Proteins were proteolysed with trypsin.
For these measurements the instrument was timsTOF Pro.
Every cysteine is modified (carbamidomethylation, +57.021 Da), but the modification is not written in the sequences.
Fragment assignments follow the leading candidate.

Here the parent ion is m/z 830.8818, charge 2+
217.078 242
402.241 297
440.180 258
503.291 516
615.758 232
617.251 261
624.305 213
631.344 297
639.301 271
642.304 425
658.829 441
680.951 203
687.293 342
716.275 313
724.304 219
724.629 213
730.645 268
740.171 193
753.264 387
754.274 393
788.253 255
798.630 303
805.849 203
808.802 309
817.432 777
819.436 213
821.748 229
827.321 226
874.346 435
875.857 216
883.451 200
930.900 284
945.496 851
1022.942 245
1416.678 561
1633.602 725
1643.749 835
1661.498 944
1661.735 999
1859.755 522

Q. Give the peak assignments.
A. 217.078 [a2], 402.241 [y3], 503.291 [y4], 631.344 [y5], 716.275 [b6], 817.432 [y6], 1416.678 [y11]

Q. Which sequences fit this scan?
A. DETNQQQWQTQVR
Assignment confidence: 0.99

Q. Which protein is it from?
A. Cadherin 2 (LOC110530422, A0A8C7U403, Oncorhynchus mykiss), residues 113 to 125 (shared; other genes: 5).

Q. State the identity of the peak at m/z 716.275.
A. The ion at m/z 716.275 is b6, corresponding to the first 6 residues (DETNQQ), charge 1+.

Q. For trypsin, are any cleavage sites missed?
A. The peptide contains none.

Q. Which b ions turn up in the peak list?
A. b6.